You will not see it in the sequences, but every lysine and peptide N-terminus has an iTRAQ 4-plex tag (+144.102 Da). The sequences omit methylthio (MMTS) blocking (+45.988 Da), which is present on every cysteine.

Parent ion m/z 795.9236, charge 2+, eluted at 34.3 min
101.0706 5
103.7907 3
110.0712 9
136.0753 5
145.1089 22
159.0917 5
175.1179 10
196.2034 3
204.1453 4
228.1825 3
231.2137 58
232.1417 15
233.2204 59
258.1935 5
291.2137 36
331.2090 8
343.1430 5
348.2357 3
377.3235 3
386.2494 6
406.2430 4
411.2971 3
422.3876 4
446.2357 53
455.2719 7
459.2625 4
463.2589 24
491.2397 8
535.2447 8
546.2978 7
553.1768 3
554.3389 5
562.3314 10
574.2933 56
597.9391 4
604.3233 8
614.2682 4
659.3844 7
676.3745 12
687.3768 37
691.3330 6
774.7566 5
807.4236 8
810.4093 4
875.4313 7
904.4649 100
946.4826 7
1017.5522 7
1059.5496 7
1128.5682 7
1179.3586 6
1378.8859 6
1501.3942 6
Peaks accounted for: 291.2137 y1 +K | 406.2430 y2 +D | 463.2589 y3 +G | 562.3314 y4 +V | 676.3745 y5 +N | 807.4236 y6 +M | 904.4649 y7 +P | 1017.5522 y8 +L | 232.1417 b1 +S | 331.2090 b2 +V | 446.2357 b3 +D | 574.2933 b4 +Q | 687.3768 b5 +L | 1128.5682 b9 | 204.1453 a1 | 546.2978 a4 | 659.3844 a5 | 343.1430 internal PMN | 101.0706 Q immonium | 145.1089 tag ion
Best match: SVDQLPMNVGDK
Confidence: confident
Mods: only the fixed ones
Formula: C62[13C]6H115N17[15N]2O22S
Calculated mass: 1589.8327 Da
Precursor mass error: -0.0 ppm
Explained intensity: 60%
Cleavages seen: 11 of 11
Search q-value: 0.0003
Observed mass: 1589.833 Da
Order not shown by the fragments: none

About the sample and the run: Species listed for the study: Triticum aestivum and Triticum turgidum subsp. durum. Sample conditions: material: wholemeal flour (grain); extract: total extractable protein (50% 1-propanol, Tris-HCl, DTT), tryptic peptides; itraq mix: control cultivar (114, 116) and ATI-silenced line (115, 117). Proteins were proteolysed with trypsin. Acquisition was done on Q Exactive HF.